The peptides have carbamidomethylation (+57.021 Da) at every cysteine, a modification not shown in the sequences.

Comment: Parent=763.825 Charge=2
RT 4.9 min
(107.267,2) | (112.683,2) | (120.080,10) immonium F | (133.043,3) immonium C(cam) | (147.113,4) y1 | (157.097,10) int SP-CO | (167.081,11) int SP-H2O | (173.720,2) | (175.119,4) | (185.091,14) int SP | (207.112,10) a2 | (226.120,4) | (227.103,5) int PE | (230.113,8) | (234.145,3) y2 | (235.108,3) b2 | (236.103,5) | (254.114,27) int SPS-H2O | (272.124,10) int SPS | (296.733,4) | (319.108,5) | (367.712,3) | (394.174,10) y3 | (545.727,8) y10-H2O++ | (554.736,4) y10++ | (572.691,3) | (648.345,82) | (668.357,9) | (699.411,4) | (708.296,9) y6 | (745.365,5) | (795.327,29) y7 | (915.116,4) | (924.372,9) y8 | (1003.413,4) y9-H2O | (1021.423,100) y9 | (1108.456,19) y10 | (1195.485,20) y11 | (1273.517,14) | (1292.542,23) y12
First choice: FSPSSPESANECSK (0.99)
Modifications: only the fixed ones
Molecular formula: C62H95N17O26S
Calculated mass: 1525.6355 Da
Bonds covered: 10 of 13

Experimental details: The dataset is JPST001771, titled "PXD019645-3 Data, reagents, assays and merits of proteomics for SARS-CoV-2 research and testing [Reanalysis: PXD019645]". The digestion used trypsin. These spectra were measured on Orbitrap Fusion Lumos.